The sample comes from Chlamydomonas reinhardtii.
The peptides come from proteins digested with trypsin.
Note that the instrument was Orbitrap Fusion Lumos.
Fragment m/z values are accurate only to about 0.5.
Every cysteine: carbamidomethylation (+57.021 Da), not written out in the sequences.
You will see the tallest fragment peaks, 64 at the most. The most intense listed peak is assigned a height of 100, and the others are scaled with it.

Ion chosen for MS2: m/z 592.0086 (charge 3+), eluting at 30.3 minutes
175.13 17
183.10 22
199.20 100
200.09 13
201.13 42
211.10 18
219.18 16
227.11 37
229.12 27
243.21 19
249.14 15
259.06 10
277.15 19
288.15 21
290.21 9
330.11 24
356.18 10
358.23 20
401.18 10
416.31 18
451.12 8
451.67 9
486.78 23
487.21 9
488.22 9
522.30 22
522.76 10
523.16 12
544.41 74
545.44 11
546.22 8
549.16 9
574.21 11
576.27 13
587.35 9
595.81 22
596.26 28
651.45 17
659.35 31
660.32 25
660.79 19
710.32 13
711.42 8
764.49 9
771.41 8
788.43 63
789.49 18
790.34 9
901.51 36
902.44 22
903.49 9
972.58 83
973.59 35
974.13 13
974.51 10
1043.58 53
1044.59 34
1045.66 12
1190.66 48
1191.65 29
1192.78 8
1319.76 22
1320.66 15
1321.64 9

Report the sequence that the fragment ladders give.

The precursor m/z of 592.0086 at charge 3+ translates to a neutral mass of 1773.004 Da.

We read the y series from the C-terminus, starting from water plus a proton (19.018):
y1 175.13: +156.11 = R
y2 288.15: +113.02 = L/I
y3 416.31: +128.16 = K/Q
y4 544.41: +128.10 = K/Q
y5 659.35: +114.94 = D
y6 788.43: +129.08 = E
y7 901.51: +113.08 = L/I
y8 972.58: +71.07 = A
y9 1043.58: +71.00 = A
y10 1190.66: +147.08 = F
y11 1319.76: +129.10 = E
From the last y ion to the whole peptide (MH+): 454.25 = residues not identified by this step

b-ion series, N-terminus onward, starting at 1.007 (a proton):
b2 227.11: +226.10 = a gap that fits E + P, or L/I + L/I (order open)
b3 356.18: +129.07 = E

b 356.18 plus y 1319.76 differs from the neutral mass plus two protons by 99.08 = V

These singly charged ions give only part of the sequence: [gap 226.10]EVEFAALED(K/Q)(K/Q)LR. Read L as L or I.

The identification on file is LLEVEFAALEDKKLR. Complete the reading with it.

226.10 Da is LL, whose residues add up to 226.168.
The peptide's calculated mass is 1773.004 Da.

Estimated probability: 99%
Peak identities: [(175.13, "y1"), (288.15, "y2"), (416.31, "y3"), (544.41, "y4"), (659.35, "y5"), (788.43, "y6"), (901.51, "y7"), (451.67, "y7^2"), (972.58, "y8"), (486.78, "y8^2"), (1043.58, "y9"), (522.30, "y9^2"), (1190.66, "y10"), (596.26, "y10^2"), (1319.76, "y11"), (660.79, "y11^2"), (710.32, "y12^2"), (227.11, "b2"), (356.18, "b3"), (771.41, "y6-NH3"), (651.45, "y11-H2O^2"), (199.20, "a2"), (545.44, "y4+i"), (789.49, "y6+i"), (902.44, "y7+i"), (973.59, "y8+i"), (1044.59, "y9+i"), (1191.65, "y10+i"), (1320.66, "y11+i")]